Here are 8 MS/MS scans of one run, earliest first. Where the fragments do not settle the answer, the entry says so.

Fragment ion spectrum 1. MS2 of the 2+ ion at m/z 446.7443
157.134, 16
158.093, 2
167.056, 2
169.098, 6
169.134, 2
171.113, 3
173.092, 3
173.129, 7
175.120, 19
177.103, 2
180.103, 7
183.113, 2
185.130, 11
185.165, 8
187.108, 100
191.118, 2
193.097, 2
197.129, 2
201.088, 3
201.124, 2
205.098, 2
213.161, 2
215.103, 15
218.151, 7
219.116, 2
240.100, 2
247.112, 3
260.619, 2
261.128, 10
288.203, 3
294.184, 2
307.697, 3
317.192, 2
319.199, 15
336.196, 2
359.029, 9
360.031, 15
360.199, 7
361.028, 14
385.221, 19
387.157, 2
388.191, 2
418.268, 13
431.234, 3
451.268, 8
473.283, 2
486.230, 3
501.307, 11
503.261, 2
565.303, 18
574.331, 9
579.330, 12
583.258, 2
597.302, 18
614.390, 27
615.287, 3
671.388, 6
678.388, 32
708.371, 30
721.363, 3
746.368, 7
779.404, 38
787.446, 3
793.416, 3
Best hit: DVLM[Oxidation]VTAK [95%]
Theoretical neutral mass: 891.4736 Da | Matched intensity: 42%
Peaks accounted for: y2 (218.151), y3 (319.199), y4 (418.268), y5 (565.303), y6 (678.388), b2 (215.103), y2-17 (201.124), y5-64 (501.307), y6-64 (614.390), a2 (187.108), int(VLM[Oxidation]) (360.199)

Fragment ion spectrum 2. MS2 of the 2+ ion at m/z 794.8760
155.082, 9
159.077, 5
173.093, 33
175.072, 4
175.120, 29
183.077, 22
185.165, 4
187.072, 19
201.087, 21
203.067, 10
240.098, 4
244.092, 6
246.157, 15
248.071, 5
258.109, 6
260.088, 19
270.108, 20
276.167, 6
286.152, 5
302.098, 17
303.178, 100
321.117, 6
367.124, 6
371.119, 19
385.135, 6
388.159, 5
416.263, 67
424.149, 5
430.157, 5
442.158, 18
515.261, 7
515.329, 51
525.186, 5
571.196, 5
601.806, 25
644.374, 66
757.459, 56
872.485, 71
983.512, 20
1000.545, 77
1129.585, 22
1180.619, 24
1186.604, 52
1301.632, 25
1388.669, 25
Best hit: unidentified

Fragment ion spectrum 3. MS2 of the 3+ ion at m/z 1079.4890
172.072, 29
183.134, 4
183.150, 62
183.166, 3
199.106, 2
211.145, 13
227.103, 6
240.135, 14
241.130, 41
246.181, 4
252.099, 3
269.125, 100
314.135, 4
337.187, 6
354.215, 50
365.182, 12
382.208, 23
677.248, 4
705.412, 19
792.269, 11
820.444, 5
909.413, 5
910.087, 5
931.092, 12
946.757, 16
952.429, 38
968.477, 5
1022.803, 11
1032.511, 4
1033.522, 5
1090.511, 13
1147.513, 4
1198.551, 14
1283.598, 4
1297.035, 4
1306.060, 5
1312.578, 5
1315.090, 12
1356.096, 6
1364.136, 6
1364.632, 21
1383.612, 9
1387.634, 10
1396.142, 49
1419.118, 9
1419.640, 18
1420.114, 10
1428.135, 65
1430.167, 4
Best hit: GNPIPESM[Oxidation]TDDETGEALM[Oxidation]QRPDDTSSALVK [90%]
Theoretical neutral mass: 3235.4497 Da | Matched intensity: 67%
Peaks accounted for: y2 (246.181), y7 (705.412), y8 (820.444), y10 (1032.511), y21^2 (1147.513), y24^2 (1315.090), y26^2 (1428.135), b2 (172.072), b3 (269.125), b4 (382.208), y26-64^2 (1396.142), y26-18^2 (1419.118), b3-17 (252.099), b4-17 (365.182), a3 (241.130), a4 (354.215), int(PI-28) (183.150), int(PI) (211.145), int(PE) (227.103), int(PES) (314.135), int(PESM[Oxidation]TD) (677.248), y10 M+1 (1033.522)

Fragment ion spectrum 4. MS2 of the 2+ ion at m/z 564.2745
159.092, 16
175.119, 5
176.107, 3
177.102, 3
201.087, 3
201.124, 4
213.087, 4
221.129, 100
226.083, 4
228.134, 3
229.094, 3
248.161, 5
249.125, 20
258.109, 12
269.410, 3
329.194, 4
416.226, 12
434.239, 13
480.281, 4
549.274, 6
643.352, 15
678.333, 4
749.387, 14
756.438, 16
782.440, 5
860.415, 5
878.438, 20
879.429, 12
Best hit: no confident match

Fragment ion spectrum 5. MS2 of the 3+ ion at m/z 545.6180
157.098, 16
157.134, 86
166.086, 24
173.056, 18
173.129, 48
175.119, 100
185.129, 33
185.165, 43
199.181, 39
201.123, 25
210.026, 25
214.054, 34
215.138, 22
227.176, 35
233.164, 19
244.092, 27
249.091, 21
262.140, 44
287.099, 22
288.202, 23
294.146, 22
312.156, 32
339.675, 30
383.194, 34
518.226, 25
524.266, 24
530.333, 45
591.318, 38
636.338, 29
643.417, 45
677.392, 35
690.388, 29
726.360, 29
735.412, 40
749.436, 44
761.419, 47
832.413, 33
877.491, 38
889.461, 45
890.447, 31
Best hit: not identified

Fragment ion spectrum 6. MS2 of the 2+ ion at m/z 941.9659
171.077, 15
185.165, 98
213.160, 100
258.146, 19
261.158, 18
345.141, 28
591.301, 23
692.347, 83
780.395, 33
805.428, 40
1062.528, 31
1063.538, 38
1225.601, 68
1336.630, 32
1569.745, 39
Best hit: VLTSEQYEQLTSDLEK [90%]
Theoretical neutral mass: 1881.9208 Da | Matched intensity: 90%
Peaks accounted for: y5 (591.301), y6 (692.347), y7 (805.428), y9 (1062.528), y10 (1225.601), y13 (1569.745), b2 (213.160), y2-18 (258.146), y11-17 (1336.630), a2 (185.165), int(SEQ) (345.141), y9 M+1 (1063.538)

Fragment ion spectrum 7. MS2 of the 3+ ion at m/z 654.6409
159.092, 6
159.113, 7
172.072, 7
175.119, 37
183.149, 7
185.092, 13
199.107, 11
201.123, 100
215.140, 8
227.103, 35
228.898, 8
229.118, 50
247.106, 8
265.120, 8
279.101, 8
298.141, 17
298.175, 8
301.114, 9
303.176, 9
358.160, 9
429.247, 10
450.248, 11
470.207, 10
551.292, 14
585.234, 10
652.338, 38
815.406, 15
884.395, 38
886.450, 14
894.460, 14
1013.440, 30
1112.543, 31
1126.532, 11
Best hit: DLEYDITPEAYTTFQR [99%]
Theoretical neutral mass: 1960.9054 Da | Matched intensity: 68%
Peaks accounted for: y1 (175.119), y2 (303.176), y3 (450.248), y4 (551.292), y5 (652.338), y6 (815.406), y7 (886.450), y9 (1112.543), b2 (229.118), b3 (358.160), a2 (201.123), int(TP) (199.107), int(IT) (215.140), int(PE) (227.103), int(YT-18) (247.106), int(YT) (265.120), int(PEA) (298.141)

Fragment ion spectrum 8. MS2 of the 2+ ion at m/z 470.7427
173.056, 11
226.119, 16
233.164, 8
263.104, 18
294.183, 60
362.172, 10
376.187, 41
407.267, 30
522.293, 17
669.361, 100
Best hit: DGVFDLFK [99%]
Theoretical neutral mass: 939.4702 Da | Matched intensity: 92%
Peaks accounted for: y2 (294.183), y3 (407.267), y4 (522.293), y5 (669.361), b2 (173.056), int(FD) (263.104), int(VFD) (362.172), int(FDL) (376.187)

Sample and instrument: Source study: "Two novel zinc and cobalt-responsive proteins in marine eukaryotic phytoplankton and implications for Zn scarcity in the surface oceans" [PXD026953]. Sample details: organism: Thalassiosira pseudonana; strain: CCMP1335; material: whole cells; treatment: cobalt added (no zinc); time: log phase; medium: EDTA-buffered trace metal seawater medium. Digested with trypsin. Spectra from Q Exactive.